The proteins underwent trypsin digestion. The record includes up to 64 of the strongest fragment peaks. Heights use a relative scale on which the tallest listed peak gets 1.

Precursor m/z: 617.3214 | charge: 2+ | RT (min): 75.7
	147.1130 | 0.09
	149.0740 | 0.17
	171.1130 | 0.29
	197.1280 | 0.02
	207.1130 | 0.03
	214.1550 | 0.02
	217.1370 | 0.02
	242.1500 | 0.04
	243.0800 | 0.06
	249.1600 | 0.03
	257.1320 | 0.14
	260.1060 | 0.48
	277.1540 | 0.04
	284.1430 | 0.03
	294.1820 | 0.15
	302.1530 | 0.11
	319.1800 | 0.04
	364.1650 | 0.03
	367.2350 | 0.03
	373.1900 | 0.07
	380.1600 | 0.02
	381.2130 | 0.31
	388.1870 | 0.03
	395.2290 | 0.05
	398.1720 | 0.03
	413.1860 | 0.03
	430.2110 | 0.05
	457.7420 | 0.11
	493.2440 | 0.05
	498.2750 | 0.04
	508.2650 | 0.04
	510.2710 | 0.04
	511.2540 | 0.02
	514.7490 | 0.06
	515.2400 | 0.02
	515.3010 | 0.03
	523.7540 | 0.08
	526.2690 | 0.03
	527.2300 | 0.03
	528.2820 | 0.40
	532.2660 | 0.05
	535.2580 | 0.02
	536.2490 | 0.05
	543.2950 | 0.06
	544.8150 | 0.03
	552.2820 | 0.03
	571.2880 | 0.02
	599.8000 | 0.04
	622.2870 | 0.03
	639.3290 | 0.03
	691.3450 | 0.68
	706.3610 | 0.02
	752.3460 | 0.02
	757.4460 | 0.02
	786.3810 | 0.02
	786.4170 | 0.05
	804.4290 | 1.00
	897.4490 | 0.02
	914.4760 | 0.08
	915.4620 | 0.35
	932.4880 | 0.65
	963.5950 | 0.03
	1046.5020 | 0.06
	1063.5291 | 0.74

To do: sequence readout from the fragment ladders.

Precursor m/z = 617.3214, charge = 2+, neutral mass = 1232.628 Da.

y ions read from the C-terminal end; the starting point is water plus a proton (19.018):
y1 147.1130: +128.0952 = K
y2 294.1820: +147.0690 = F
y3 381.2130: +87.0310 = S
y4 528.2820: +147.0690 = F
y5 691.3450: +163.0630 = Y
y6 804.4290: +113.0840 = L/I
y7 932.4880: +128.0590 = Q
y8 1063.5291: +131.0411 = M
Last y ion to whole peptide (MH+): 170.11 = a gap that may be A + V, or G + L/I (this step gives no order)

b series, N-terminal residue first, counted from a proton (1.007):
b2 171.1130: +170.1057 = a gap that may be A + V, or G + L/I (this step gives no order)
b3 302.1530: +131.0400 = M
b4 430.2110: +128.0580 = Q
b5 543.2950: +113.0840 = L/I
b6 706.3610: +163.0660 = Y

These steps get as far as [170.1057 Da]MQLYFSFK, leaving the gaps open. Mass does not tell L from I, so L stands for either.

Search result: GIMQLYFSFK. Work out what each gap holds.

170.1057 = GI (calculated 170.106)
Its calculated mass is 1232.626 Da, and the precursor gives 1232.628.

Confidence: 99%
Labelled peaks: [(804.4290, "y6"), (1063.5291, "y8"), (691.3450, "y5"), (932.4880, "y7"), (260.1060, "MQ internal"), (528.2820, "y4"), (915.4620, "y7-NH3"), (381.2130, "y3"), (171.1130, "b2"), (294.1820, "y2"), (302.1530, "b3"), (457.7420, "y7-H2O^2+"), (147.1130, "y1"), (914.4760, "y7-H2O"), (523.7540, "y8-NH3^2+"), (373.1900, "IMQ internal"), (1046.5020, "y8-NH3"), (543.2950, "b5"), (532.2660, "y8^2+"), (786.4170, "y6-H2O"), (430.2110, "b4"), (242.1500, "QL internal"), (510.2710, "y4-H2O"), (277.1540, "y2-NH3"), (413.1860, "b4-NH3"), (398.1720, "YFS internal"), (552.2820, "QLYF internal"), (515.3010, "a5"), (526.2690, "b5-NH3"), (284.1430, "b3-H2O"), (380.1600, "YFS-H2O internal"), (214.1550, "QL-CO internal"), (706.3610, "b6"), (511.2540, "y4-NH3")]